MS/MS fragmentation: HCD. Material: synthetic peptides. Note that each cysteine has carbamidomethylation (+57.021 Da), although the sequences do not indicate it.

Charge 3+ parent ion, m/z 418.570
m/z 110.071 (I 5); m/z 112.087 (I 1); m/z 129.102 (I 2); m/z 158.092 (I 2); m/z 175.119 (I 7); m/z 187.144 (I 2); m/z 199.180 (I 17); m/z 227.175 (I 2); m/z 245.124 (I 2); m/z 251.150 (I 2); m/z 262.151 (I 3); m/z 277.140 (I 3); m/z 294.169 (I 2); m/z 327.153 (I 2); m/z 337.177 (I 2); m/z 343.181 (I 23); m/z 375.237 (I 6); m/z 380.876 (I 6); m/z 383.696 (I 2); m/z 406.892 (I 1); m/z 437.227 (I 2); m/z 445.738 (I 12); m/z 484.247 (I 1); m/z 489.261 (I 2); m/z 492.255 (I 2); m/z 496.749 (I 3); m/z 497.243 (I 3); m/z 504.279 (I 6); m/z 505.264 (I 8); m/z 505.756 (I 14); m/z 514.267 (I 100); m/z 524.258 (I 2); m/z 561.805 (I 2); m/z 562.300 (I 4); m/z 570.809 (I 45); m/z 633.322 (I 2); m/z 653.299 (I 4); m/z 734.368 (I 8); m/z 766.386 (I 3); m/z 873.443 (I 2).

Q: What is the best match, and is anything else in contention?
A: LLHRTEELSR
How sure: almost certain, 99%

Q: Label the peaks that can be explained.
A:
110.071 → imm(H)
112.087 → imm(R-NH3)
158.092 → y1-NH3
175.119 → y1
199.180 → a2
227.175 → b2
245.124 → y2-NH3
251.150 → int. LH
262.151 → y2
294.169 → int. HR
343.181 → y8(3+)
375.237 → y3
380.876 → y9(3+)
437.227 → y7-NH3(2+)
445.738 → y7(2+)
504.279 → y4
505.264 → y8-H2O(2+)
505.756 → y8-NH3(2+)
514.267 → y8(2+)
524.258 → int. HRTE
561.805 → y9-H2O(2+)
562.300 → y9-NH3(2+)
570.809 → y9(2+)
633.322 → y5
734.368 → y6
873.443 → y7-NH3